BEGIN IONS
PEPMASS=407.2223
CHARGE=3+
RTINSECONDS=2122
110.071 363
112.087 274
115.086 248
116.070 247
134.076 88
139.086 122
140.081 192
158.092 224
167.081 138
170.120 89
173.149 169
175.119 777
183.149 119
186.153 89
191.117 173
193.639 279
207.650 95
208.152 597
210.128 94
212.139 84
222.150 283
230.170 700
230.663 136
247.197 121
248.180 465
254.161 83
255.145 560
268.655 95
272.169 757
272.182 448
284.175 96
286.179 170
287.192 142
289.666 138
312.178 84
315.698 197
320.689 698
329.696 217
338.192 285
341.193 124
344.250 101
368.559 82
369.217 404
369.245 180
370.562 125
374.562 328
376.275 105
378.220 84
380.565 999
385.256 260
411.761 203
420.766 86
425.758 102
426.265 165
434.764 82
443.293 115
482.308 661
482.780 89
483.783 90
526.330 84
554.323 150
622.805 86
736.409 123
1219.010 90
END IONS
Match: (tmt)-RGQS(ph)PLPR
Estimated probability: 90%
Error: +1.1 ppm | Neutral mass: 1218.645 Da
Fragment assignments:
| m/z | ion |
|---|---|
| 175.119 | y1 |
| 272.169 | y2 |
| 385.256 | y3 |
| 482.308 | y4 |
| 193.639 | b1^2 |
| 443.293 | b2 |
| 222.150 | b2^2 |
| 286.179 | b3^2 |
| 158.092 | y1-17 |
| 254.161 | y2-18 |
| 255.145 | y2-17 |
| 736.409 | y7-98 |
| 426.265 | b2-17 |
| 554.323 | b3-17 |
| 320.689 | b4-98^2 |
| 369.217 | b5-98^2 |
| 425.758 | b6-98^2 |
| 374.562 | precursor-98^3 |
| 112.087 | R-17 immonium |
| 230.170 | whole tag |

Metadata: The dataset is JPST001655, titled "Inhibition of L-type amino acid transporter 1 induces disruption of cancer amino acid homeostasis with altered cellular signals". The specimen is from Homo sapiens. Phosphoproteomics of three human biliary tract cancer cell lines treated briefly with the LAT1 inhibitor JPH203 versus untreated controls. Cells were treated for 15 or 30 minutes to find immediate phosphorylation signaling changes. Experimental condition: material: biliary tract cancer cells; strain: KKU-100; time: 15 min; extract: Fe(III)-IMAC phosphopeptide enrichment. The proteins had been digested by trypsin. Run on Q Exactive.